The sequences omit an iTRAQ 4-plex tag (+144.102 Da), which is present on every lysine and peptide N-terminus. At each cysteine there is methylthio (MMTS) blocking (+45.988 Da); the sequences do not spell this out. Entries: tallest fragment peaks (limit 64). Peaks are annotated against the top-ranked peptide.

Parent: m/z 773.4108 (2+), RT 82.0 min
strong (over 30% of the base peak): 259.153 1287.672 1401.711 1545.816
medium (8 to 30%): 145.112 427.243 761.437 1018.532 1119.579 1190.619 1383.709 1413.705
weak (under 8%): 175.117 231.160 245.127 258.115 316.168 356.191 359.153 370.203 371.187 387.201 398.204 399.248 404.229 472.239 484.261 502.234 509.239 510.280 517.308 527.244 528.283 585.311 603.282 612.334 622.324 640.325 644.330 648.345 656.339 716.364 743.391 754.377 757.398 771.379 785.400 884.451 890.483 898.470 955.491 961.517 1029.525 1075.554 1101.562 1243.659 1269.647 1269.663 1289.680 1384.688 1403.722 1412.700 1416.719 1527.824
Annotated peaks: {"175.117": "y1 +R", "404.229": "y4 +AAS", "517.308": "y5 +I", "648.345": "y6 +M", "761.437": "y7 +I", "890.483": "y8 +E", "961.517": "y9 +A", "1018.532": "y10 +G", "1119.579": "y11 +T", "1190.619": "y12 +A", "1287.672": "y13 +P", "644.330": "y13++", "259.153": "b1 +N", "427.243": "b3 +PA", "528.283": "b4 +T", "585.311": "b5 +G", "656.339": "b6 +A", "785.400": "b7 +E", "898.470": "b8 +I", "1029.525": "b9 +M", "245.127": "y2-NH3", "316.168": "y3-NH3", "387.201": "y4-NH3", "1101.562": "y11-H2O", "1269.663": "y13-H2O", "510.280": "b4-H2O", "231.160": "a1", "399.248": "a3", "757.398": "a7", "1545.816": "precursor", "398.204": "internal-PATGA", "527.244": "internal-PATGAE"}
Proposed sequence: NPATGAEIMIAASR (99%)
Elemental formula: C62[13C]3H112N19[15N]O21S | Calculated mass: 1544.8103 Da | Precursor mass error: -2.1 ppm | Intensity explained: 67% | From protein: HU family DNA-binding protein (DN052_02410, A0A2W1K655) | Residues: 62-75 | Neutral mass: 1544.807 Da

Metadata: The sample is from Acidithiobacillus ferrooxidans ATCC 53993. Sample details: strain: ATCC 53993; material: cells; itraq mix: control (114), adapted to 100 mM CdSO4 (115), 60 min shock in 75 mM CdSO4 (116). The protein sample was treated with trypsin for digestion. Instrument used: TripleTOF 5600.